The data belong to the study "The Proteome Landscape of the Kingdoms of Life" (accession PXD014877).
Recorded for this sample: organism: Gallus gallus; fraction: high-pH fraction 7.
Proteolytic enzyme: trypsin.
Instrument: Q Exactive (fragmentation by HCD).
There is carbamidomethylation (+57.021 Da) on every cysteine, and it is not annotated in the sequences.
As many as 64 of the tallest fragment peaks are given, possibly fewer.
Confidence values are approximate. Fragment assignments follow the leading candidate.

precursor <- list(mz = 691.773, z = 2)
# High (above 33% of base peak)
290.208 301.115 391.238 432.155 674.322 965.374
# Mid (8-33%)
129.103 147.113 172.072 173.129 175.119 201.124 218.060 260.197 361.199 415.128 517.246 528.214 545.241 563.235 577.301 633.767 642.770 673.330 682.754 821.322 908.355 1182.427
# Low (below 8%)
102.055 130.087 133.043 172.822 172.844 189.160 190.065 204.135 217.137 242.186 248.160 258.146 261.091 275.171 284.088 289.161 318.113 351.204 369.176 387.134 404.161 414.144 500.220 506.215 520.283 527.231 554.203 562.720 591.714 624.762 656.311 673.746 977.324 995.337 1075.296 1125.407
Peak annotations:
  102.055 imm(E)
  133.043 imm(C(cam))
  173.129 a2
  175.119 y1
  201.124 b2
  258.146 b3
  289.161 y3
  506.215 y5
  554.203 y11-H2O++
  563.235 y6
  591.714 y12++
  821.322 y8
  908.355 y9
  965.374 y10
  1125.407 y11
  1182.427 y12
Shortlist:
1) SLGCGSEEGGCGGR (very high, 99%)
Calculated mass: 1381.5351 Da
Source protein: Sterol regulatory element-binding protein cleavage-activating protein (SCAP, A0A3Q3ANV4)
Residues: 965-978
Species: Gallus gallus
Stretches of unproven order: S1-L2, G10-C11